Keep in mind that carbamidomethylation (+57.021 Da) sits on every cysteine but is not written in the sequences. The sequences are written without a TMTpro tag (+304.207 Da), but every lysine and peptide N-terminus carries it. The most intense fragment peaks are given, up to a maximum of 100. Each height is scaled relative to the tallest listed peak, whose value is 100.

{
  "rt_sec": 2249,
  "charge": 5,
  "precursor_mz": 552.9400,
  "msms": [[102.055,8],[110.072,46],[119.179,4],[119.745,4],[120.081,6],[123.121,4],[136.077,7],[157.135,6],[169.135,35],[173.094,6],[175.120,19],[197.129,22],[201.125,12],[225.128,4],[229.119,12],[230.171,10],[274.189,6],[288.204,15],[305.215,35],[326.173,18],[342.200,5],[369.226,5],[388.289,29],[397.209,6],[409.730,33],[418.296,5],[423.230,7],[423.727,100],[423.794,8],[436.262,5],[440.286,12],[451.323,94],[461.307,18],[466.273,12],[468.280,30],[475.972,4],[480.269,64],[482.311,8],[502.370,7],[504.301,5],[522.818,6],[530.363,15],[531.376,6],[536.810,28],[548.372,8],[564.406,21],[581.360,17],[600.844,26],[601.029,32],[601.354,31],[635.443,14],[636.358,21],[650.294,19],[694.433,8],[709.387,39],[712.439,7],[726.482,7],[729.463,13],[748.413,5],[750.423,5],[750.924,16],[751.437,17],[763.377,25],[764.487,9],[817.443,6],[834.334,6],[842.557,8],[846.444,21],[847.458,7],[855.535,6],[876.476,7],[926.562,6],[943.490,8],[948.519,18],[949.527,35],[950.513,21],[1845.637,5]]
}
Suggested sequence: FQEHIIQAPKPVEAIK - very strong
Mods: only the fixed ones
Chemical formula: C110[13C]21H213N25[15N]6O32
Error: +4.2 ppm
Matched intensity: 56%
Cleavages seen: 11 of 15
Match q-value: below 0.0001
From protein: Cysteine and histidine-rich domain-containing protein 1 (Chordc1, Q9D1P4)
Position in protein: 92-107
Organism: Mus musculus
Observed mass: 2759.664 Da
Residues the ladder does not order: F1-E3, P9-K10, P11-V12
Assigned peaks:
y1+ 451.323
y2+ 564.406
y3+ 635.443
y4+ 764.487
b3+ 709.387
b4+ 846.444
b4++ 423.727
b5++ 480.269
b6++ 536.810
b7++ 600.844
b8++ 636.358
b10+++ 601.029
int PV-CO 169.135
int PV 197.129
int VE-CO 201.125
int VE 229.119
int PVE 326.173
int PVEA 397.209
int PK-CO 502.370
int PK 530.363
int PKPV 726.482
int QAPK 729.463
int PKPVE 855.535
int PKPVEA 926.562
imm. E 102.055
imm. H 110.072
imm. F 120.081
whole tag 305.215

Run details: This one is from Mus musculus. Sample details: material: medial prefrontal cortex. Cleavage enzyme: trypsin. Source instrument: Orbitrap Fusion Lumos.